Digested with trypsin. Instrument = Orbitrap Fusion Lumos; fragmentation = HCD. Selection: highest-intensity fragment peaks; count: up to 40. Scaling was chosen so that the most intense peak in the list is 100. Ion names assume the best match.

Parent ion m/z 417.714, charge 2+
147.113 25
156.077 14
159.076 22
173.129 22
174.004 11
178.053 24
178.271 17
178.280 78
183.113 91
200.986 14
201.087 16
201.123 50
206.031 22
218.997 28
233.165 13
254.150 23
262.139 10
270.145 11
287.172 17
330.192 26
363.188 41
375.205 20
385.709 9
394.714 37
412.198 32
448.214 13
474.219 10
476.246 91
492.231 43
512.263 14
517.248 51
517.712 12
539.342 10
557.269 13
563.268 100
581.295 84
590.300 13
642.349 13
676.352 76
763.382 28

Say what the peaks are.
147.113: y1
159.076: b2
254.150: b3-H2O
262.139: y2
363.188: y3
474.219: y4-H2O
492.231: y4
563.268: y5
676.352: y6
763.382: y7

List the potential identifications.
- ASLAETDK 99%

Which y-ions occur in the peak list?
y1, y2, y3, y4, y5, y6 and y7.

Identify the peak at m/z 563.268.
The identity of the m/z 563.268 peak is y5: the last 5 residues (AETDK), charge 1+.

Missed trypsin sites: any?
There are none.